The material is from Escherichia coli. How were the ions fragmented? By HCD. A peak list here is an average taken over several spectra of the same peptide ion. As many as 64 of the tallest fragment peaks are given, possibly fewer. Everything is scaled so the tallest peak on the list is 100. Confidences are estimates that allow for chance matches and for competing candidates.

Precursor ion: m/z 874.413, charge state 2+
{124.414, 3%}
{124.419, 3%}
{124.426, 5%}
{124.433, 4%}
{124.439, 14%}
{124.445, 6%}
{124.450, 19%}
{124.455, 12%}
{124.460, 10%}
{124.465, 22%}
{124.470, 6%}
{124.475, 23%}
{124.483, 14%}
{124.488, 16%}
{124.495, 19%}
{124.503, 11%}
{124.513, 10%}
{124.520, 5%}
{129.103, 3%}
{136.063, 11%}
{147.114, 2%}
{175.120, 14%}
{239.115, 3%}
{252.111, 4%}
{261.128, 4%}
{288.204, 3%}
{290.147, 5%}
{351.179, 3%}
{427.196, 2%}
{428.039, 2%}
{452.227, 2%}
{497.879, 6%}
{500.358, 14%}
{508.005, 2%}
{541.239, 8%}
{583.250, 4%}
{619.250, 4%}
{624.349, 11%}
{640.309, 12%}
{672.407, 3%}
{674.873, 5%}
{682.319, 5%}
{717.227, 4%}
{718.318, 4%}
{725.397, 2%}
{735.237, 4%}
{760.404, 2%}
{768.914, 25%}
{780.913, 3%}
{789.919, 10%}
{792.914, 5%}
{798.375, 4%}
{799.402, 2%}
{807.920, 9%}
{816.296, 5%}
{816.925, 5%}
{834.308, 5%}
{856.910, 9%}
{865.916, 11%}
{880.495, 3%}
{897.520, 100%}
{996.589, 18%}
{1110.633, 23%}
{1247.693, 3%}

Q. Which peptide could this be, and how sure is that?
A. MS(+79.97)TTHNVPQGDLVLR (probable); MST(+79.97)THNVPQGDLVLR (outside chance)

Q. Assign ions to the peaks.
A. [(175.120, "y1"), (288.204, "y2"), (351.179, "internal-HNV"), (452.227, "internal-THNV"), (500.358, "y4"), (624.349, "y11^2"), (672.407, "y6"), (674.873, "y12^2"), (725.397, "y13^2"), (880.495, "y8-17"), (897.520, "y8"), (996.589, "y9"), (1110.633, "y10"), (1247.693, "y11")]

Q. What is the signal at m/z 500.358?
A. The peak at m/z 500.358 is assigned to y4, which represents the last 4 residues (LVLR), charge 1+.

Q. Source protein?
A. Acyl-CoA thioester hydrolase YciA (yciA, P0A8Z0), residues 1 to 15.

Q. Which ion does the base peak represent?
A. Ion y8 is the peak at m/z 897.520: the last 8 residues (PQGDLVLR), charge 1+.